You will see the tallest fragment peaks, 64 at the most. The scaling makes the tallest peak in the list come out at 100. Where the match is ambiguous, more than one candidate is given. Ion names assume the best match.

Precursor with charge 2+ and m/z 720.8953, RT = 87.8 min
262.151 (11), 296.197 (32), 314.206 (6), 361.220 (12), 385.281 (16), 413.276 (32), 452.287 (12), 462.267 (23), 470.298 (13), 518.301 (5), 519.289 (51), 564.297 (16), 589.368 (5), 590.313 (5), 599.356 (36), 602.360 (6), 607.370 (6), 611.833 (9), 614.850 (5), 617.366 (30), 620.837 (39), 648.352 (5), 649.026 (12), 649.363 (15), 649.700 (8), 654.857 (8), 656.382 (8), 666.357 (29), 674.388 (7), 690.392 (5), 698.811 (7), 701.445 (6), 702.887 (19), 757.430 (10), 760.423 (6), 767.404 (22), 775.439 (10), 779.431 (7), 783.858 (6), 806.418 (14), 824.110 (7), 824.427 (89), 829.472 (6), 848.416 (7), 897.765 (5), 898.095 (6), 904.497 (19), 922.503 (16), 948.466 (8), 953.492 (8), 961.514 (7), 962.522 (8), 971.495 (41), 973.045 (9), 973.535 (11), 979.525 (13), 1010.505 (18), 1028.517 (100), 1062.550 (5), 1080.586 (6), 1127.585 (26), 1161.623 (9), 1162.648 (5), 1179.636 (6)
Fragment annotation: y2 +SR at 262.151 | y3 +V at 361.220 | y4 +T at 462.267 | y5 +G at 519.289 | y6 +F at 666.357 | y7 +T at 767.404 | y8 +G at 824.427 | y9 +F at 971.495 | y10 +G at 1028.517 | y11 +V at 1127.585 | y11^2 at 564.297 | y12^2 +I at 620.837 | b3 +VTI at 314.206 | b4 +V at 413.276 | b5 +G at 470.298 | b6 +F at 617.366 | b7 +G at 674.388 | b8 +T at 775.439 | b9 +F at 922.503 | b10 +G at 979.525 | b12 +TV at 1179.636 | y6-H2O at 648.352 | y8-H2O at 806.418 | y9-H2O at 953.492 | y10-H2O at 1010.505 | y12-H2O^2 at 611.833 | b3-H2O at 296.197 | b5-H2O at 452.287 | b6-H2O at 599.356 | b7-H2O at 656.382 | b8-H2O at 757.430 | b9-H2O at 904.497 | b10-H2O at 961.514 | b12-H2O at 1161.623 | a4 at 385.281 | a6 at 589.368 | b10-H2O isotope at 962.522
Sequence: VTIVGFGTFGTVSR, probability 0.99
Modified residues: none; Molecular formula: C66H105N17O19; Calculated monoisotopic mass: 1439.7773 Da; Matched intensity: 81%; Bonds covered: 11 of 13; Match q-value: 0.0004

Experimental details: Experimental condition: organism: acid mine drainage microbial community; material: biofilm; time: time point 0; setting: laboratory bioreactor, 40 °C, aerobic. Proteolytic enzyme: trypsin. The measurements used LTQ Orbitrap Velos as the mass spectrometer and CID for fragmentation.